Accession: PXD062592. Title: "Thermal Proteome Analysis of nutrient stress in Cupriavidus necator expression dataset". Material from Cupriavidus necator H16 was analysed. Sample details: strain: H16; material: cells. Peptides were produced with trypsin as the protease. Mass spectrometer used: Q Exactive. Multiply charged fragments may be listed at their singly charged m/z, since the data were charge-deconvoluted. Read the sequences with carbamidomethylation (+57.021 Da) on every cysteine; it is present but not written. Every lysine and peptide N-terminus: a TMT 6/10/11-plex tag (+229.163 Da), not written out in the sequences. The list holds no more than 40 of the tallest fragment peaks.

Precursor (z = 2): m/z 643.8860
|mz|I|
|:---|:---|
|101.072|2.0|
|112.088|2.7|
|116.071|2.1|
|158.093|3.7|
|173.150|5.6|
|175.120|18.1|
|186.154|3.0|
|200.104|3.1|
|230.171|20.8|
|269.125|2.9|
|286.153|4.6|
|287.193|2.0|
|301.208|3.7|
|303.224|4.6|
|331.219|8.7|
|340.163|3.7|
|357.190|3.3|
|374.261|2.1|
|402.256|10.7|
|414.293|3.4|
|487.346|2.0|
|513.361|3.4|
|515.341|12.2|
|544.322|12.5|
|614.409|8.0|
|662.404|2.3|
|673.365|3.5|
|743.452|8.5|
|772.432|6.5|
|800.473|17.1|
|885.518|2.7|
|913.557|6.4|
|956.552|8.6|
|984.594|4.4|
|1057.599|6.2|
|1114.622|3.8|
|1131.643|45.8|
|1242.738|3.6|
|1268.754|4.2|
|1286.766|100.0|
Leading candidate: TAIVEGLAQR
How sure: high
Alternative assignments: none found
Modifications: only the fixed ones; Chemical formula: C53[13C]4H100N15[15N]O17; Calculated mass: 1285.7557 Da; Precursor mass error: +1.4 ppm; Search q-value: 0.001; Observed mass: 1285.757 Da
Assignments: 101.072 Imm-Q, 112.088 Imm-R-NH3, 158.093 y1-NH3, 175.120 y1, 230.171 cleaved tag, 286.153 y2-NH3, 303.224 a1, 331.219 b1, 357.190 y3-NH3, 374.261 a2, 402.256 b2, 487.346 a3, 515.341 b3, 544.322 y5, 614.409 b4, 673.365 y6, 743.452 b5, 772.432 y7, 800.473 b6, 885.518 y8, 913.557 b7, 956.552 y9, 984.594 b8, 1286.766 parent